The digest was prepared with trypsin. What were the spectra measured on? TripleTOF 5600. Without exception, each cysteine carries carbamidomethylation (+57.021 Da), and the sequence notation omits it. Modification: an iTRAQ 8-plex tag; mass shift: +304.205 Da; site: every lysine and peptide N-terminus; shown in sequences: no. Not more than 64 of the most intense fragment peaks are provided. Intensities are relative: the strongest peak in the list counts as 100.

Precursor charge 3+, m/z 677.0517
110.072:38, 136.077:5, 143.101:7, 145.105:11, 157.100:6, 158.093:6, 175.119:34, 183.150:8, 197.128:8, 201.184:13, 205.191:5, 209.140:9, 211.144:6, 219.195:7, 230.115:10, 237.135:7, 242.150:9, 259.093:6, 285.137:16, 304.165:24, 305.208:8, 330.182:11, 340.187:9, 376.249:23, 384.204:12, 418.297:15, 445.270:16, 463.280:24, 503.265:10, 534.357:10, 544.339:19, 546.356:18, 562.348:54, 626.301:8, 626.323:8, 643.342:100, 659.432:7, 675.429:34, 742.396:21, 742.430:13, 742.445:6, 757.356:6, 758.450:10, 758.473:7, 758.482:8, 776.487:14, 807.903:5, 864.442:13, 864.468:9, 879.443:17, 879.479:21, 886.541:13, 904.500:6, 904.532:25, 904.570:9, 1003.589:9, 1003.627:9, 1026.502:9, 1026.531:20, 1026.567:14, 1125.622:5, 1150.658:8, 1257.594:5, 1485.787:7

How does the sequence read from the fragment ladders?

In neutral form, the 3+ precursor at m/z 677.0517 has a mass of 2028.133 Da.

y ions, from the C-terminus, starting at water plus a proton (19.018):
y1 175.119: +156.101 = R
y2 304.165: +129.046 = E
y ion 643.342: +339.177 = an unread stretch
y ion 742.396: +99.054 = V
y ion 1026.531: +284.135 = a gap that could be F + H
Delta mass, final y ion to intact peptide (MH+): 1002.61 = an unread stretch

Starting from a proton (1.007), the b series reads from the N-terminus:
b1 376.249: +375.242 = A with the terminal +304.21
b2 463.280: +87.031 = S
b3 562.348: +99.068 = V
b4 675.429: +113.081 = L/I
b5 776.487: +101.058 = T
b6 904.532: +128.045 = Q
b8 1150.658: +246.126 = a gap that could be F + V

The complement of y 1026.531 lies 99.08 from b 904.532: V
The complement of y 1026.531 lies 147.04 from b 1150.658: F
The complement of y 742.396 lies 137.09 from b 1150.658: H

So far the sequence reads ASVLTQVFHV<339.177>ER, with masses in place of the unread parts. Mass does not tell L from I, so L stands for either.

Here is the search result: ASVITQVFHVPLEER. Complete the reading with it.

- PLE: calculated 339.179, observed 339.177
Calculated mass 2028.131 Da; observed 2028.133 Da.

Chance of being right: 99%
Matched peaks:
175.119  y1
304.165  y2
643.342  y5
742.396  y6
879.479  y7
1026.531  y8
1125.622  y9
376.249  b1
463.280  b2
562.348  b3
675.429  b4
776.487  b5
904.532  b6
1003.627  b7
1150.658  b8
742.430  b11++
158.093  y1-NH3
626.323  y5-NH3
445.270  b2-H2O
544.339  b3-H2O
758.473  b5-H2O
886.541  b6-H2O
534.357  a3
183.150  int PL-CO
197.128  int VP
209.140  int HV-CO
211.144  int PL
230.115  int TQ
237.135  int HV
259.093  int EE
340.187  int PLE
384.204  int VFH
110.072  immonium H